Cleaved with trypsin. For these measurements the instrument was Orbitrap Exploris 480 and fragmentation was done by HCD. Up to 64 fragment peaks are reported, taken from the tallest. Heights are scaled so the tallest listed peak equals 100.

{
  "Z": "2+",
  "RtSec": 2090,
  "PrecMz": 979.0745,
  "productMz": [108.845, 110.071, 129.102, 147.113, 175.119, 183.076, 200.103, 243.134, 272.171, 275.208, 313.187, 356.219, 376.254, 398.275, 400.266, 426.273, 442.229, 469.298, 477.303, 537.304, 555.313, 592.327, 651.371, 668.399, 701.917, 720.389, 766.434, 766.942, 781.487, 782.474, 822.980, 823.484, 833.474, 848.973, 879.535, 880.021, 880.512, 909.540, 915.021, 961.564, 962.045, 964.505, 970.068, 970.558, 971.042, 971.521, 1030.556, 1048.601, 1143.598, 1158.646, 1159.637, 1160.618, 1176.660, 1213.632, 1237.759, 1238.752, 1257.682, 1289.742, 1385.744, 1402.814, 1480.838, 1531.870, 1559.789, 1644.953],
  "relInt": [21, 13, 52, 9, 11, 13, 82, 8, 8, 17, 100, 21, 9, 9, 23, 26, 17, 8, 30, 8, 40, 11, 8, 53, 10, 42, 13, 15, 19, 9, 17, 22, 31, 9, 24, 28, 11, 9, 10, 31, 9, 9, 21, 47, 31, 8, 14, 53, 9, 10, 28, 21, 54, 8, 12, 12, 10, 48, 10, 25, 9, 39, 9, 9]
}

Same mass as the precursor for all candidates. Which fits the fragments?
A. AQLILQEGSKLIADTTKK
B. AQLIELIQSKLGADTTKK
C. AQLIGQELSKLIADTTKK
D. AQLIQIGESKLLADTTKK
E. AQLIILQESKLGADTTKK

The answer is AQLIELIQSKLGADTTKK, option B.

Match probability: 99%
Fragment assignments:
- y1-H2O, 129.102
- y1, 147.113
- b2-NH3, 183.076
- b2, 200.103
- int. IE, 243.134
- y2, 275.208
- b3, 313.187
- int. LIE, 356.219
- y3, 376.254
- a4, 398.275
- b4, 426.273
- int. LIEL, 469.298
- y4, 477.303
- b5-H2O, 537.304
- b5, 555.313
- y5, 592.327
- b6-NH3, 651.371
- b6, 668.399
- y13++, 701.917
- y7, 720.389
- y14++, 766.434
- y14++ 13C, 766.942
- b7, 781.487
- y15++, 822.980
- y15++ 13C, 823.484
- y8, 833.474
- b8, 909.540
- y9, 961.564
- precursor-H2O++, 970.068
- precursor-NH3++, 970.558
- y10, 1048.601
- y11-H2O, 1158.646
- y11-NH3, 1159.637
- y11, 1176.660
- b11, 1237.759
- b11 13C, 1238.752
- y12, 1289.742
- y13, 1402.814
- b14, 1480.838
- y14, 1531.870
- y15, 1644.953